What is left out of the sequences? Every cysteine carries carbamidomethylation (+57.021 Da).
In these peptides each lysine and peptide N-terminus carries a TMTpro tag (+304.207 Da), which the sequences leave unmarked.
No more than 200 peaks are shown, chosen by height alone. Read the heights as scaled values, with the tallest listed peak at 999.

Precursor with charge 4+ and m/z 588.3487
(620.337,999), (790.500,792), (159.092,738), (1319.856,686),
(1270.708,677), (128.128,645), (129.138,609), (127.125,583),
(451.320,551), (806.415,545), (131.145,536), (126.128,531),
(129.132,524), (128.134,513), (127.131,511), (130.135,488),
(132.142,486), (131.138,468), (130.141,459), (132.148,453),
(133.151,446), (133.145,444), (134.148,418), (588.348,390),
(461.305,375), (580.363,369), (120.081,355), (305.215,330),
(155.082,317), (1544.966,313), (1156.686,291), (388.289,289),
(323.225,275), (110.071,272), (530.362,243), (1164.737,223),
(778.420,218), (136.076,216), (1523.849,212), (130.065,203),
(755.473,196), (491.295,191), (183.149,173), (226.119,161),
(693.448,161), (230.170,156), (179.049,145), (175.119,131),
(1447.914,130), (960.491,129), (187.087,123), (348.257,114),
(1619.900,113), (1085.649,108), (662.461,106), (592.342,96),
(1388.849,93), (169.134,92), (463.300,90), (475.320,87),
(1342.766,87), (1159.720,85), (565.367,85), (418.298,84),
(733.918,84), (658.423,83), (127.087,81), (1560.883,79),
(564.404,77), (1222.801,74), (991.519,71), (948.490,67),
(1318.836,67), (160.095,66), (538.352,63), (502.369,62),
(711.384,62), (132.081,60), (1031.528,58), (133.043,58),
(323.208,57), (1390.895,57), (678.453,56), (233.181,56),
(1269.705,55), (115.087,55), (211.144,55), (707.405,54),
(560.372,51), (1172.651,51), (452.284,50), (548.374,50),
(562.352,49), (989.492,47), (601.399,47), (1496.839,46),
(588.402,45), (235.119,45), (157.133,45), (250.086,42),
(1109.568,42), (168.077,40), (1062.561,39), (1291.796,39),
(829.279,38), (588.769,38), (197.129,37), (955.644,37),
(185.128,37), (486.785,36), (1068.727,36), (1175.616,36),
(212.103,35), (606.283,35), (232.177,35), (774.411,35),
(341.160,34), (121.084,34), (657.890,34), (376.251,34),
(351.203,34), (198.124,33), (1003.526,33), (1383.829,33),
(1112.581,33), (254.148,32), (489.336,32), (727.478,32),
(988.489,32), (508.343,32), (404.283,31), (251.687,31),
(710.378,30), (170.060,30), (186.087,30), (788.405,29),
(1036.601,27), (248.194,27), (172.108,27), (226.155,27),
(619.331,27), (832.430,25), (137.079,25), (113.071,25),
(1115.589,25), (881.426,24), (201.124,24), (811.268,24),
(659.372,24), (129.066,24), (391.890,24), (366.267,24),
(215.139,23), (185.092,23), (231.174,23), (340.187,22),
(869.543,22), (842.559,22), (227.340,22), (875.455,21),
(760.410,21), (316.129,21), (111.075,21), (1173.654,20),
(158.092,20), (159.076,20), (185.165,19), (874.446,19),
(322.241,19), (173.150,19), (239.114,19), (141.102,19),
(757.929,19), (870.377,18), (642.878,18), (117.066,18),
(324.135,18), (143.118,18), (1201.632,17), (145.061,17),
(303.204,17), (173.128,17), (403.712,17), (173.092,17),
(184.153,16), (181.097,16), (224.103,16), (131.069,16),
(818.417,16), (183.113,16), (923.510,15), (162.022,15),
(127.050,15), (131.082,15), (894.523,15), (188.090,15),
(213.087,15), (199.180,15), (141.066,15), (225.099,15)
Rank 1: WEWPGAPKPLEK
Confidence: 99%
Formula: C94[13C]21H175N19[15N]6O26
Theoretical neutral mass: 2349.3667 Da
Mass error: -0.4 ppm
Explained intensity: 66%
Protein match: FHF complex subunit HOOK interacting protein 2A (Fhip2a, D4A3I5)
Position in protein: 643-654
Neutral mass: 2349.366 Da
Residues whose order the peaks leave open: none
Fragment annotation:
126.13	tag reporter
127.09	int. PG-CO
127.13	tag reporter
127.13	tag reporter
128.13	tag reporter
128.13	tag reporter
129.07	int. GA
129.13	tag reporter
129.14	tag reporter
130.14	tag reporter
130.14	tag reporter
131.14	tag reporter
131.15	tag reporter
132.14	tag reporter
132.15	tag reporter
133.15	tag reporter
133.15	tag reporter
134.15	tag reporter
155.08	int. PG
159.09	imm W
160.10	imm W isotope
183.15	int. PL-CO
184.15	int. PL-CO isotope
211.14	int. PL
226.12	int. PGA
305.22	tag ion
316.13	int. EW
340.19	int. PLE
341.16	int. WPG
451.32	y(1)
463.30	a(1)
491.30	b(1)
502.37	int. PK-CO
530.36	int. PK
562.35	y(2)-H2O
580.36	y(2)
588.35	prec++++
592.34	a(2)
601.40	int. APK
620.34	b(2)
658.42	int. GAPK
693.45	y(3)
755.47	int. PGAPK
778.42	a(3)
788.41	b(3)-H2O
790.50	y(4)
806.42	b(3)
869.54	int. PKPLE
960.49	b(5)
1003.53	a(6)
1031.53	b(6)
1222.80	y(5)
1319.86	y(6)
1390.90	y(7)
1447.91	y(8)
1544.97	y(9)
1560.88	b(8)

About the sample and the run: Species: Rattus norvegicus. Digestion was done with trypsin. The spectra were recorded on Q Exactive HF.